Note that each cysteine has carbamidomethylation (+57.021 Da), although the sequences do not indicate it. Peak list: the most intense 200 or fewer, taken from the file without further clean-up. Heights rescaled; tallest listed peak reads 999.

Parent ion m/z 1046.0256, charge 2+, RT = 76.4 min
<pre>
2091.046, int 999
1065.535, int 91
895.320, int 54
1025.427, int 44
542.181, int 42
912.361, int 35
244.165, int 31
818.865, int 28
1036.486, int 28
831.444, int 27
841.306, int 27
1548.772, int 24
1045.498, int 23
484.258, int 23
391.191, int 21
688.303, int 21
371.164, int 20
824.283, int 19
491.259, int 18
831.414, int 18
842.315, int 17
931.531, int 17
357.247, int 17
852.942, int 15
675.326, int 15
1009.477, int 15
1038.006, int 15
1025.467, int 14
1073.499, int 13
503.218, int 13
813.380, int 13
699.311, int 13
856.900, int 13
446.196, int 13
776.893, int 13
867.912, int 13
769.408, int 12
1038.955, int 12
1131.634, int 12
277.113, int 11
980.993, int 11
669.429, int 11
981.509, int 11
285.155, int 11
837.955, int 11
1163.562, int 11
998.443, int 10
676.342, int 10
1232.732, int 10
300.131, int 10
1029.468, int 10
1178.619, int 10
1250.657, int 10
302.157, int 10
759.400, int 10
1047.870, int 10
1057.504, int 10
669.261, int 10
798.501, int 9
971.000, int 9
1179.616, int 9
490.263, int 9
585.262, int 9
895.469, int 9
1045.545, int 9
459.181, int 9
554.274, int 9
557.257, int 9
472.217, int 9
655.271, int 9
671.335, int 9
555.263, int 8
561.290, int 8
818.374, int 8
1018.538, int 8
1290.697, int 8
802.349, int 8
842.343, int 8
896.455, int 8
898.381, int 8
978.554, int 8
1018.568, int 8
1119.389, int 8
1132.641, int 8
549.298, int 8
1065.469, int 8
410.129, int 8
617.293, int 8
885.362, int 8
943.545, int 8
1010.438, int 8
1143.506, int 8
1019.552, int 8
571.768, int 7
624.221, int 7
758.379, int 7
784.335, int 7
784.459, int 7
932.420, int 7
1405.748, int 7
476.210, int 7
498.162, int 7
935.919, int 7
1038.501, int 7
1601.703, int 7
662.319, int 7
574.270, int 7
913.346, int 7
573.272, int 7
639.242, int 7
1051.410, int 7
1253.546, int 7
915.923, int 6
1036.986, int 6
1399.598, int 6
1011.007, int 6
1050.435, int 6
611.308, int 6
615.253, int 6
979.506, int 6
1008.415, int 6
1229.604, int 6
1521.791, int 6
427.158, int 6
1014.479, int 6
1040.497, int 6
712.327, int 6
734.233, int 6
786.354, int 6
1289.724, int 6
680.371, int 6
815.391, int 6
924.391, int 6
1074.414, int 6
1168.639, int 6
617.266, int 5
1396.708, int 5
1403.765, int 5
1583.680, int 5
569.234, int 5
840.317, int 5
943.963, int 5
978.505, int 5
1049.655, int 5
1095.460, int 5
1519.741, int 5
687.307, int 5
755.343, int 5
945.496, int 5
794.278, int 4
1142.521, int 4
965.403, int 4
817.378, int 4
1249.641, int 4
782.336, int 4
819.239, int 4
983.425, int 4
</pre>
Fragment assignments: 244.165 [y2], 357.247 [y3], 669.429 [y6], 784.459 [y7], 931.531 [y8], 1018.568 [y9], 1131.634 [y10], 1289.724 [y12], 1403.765 [y13], 837.955 [y16^2], 895.469 [y17^2], 302.157 [b3], 573.272 [b6], 688.303 [b7], 802.349 [b8], 1073.499 [b11], 555.263 [b6-H2O], 784.335 [b8-H2O], 842.343 [b9-NH3], 1142.521 [b12-H2O], 1143.506 [b12-NH3], 1045.498 [a11], 2091.046 [parent], 1132.641 [y10+i]
First choice: MGLN(deam)GVDNGTISFDNVVIPK, likely, 75% / MGLNGVDN(deam)GTISFDNVVIPK, unlikely, 5%
The peaks do not settle the modification site.
Observed mass: 2090.037 Da

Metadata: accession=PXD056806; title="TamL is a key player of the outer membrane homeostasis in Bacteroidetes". The sample material stems from Flavobacterium johnsoniae. Sample conditions: medium: CYE medium. The digesting enzyme was trypsin. Which instrument? timsTOF Pro.